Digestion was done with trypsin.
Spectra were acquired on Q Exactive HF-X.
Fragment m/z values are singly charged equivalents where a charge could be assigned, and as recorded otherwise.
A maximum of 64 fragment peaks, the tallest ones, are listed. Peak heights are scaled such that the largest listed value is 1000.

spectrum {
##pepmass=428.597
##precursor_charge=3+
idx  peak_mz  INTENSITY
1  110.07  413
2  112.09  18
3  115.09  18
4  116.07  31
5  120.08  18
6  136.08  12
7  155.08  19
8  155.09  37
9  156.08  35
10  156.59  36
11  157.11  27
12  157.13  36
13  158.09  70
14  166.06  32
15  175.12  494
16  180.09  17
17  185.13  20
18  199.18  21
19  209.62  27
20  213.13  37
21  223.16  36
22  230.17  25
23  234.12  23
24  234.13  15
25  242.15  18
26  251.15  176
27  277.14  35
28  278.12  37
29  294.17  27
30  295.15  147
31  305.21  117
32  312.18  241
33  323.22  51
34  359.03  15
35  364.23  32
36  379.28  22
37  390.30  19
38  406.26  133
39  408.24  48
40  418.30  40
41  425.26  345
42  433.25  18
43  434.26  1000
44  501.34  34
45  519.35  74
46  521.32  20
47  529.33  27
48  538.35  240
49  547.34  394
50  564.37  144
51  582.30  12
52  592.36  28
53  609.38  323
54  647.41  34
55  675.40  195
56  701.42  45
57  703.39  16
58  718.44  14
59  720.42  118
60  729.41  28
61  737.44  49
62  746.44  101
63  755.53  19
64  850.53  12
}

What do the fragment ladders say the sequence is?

The precursor, m/z 428.597 with charge state 3+, has neutral mass 1282.769 Da.

y ladder, starting at 19.018 for water plus a proton, read from the C-terminus:
y1 175.12: +156.10 = R
y2 312.18: +137.06 = H
y3 425.26: +113.08 = L/I
y4 538.35: +113.09 = L/I
y5 609.38: +71.03 = A
y6 737.44: +128.06 = Q
y7 850.53: +113.09 = L/I
End of the y ladder to MH+: 433.25 = E with the terminal +304.21

b-ion ladder, read starting at the N-terminus, from a single proton (1.007):
b1 434.26: +433.25 = E with the terminal +304.21
b2 547.34: +113.08 = L/I
b3 675.40: +128.06 = Q
b4 746.44: +71.04 = A

Peptide matched to the spectrum: (tmtpro)-ELQALLHR, computed mass 1282.768 Da. These steps cannot tell L from I.

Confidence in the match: 99%
Peak identities: 110.07 imm. H | 112.09 imm. R-NH3 | 156.59 y2 2+ | 157.11 y1-H2O | 157.13 AL-CO internal | 158.09 y1-NH3 | 175.12 y1 | 185.13 AL internal | 213.13 y3 2+ | 242.15 LQ internal | 294.17 y2-H2O | 295.15 y2-NH3 | 305.21 intact tag | 312.18 y2 | 406.26 a1 | 408.24 y3-NH3 | 425.26 y3 | 434.26 b1 | 519.35 a2 | 521.32 y4-NH3 | 529.33 b2-H2O | 538.35 y4 | 547.34 b2 | 592.36 y5-NH3 | 609.38 y5 | 647.41 a3 | 675.40 b3 | 718.44 a4 | 720.42 y6-NH3 | 729.41 b4-NH3 | 737.44 y6 | 746.44 b4 | 850.53 y7